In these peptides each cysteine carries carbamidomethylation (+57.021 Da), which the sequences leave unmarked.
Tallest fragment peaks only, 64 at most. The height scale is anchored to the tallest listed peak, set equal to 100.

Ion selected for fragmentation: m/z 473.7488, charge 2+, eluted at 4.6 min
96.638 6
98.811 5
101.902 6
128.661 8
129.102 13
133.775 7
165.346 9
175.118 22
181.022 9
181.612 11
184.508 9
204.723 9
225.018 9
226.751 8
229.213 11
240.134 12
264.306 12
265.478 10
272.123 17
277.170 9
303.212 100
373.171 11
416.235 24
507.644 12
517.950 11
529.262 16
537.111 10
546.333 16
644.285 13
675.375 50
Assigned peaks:
175.118,y1
303.212,y2
546.333,y4
675.375,y5
416.235,y7 2+
272.123,b3
529.262,b5
644.285,b6
373.171,int. EKD
Suggested sequence: DGVEKDKR [99%]
Modifications: none
Error: -5.2 ppm
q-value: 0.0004
Residues whose order the peaks leave open: G2-V3

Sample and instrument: Enzyme: trypsin. Tandem mass spectra were obtained on Orbitrap Fusion Lumos by means of HCD fragmentation.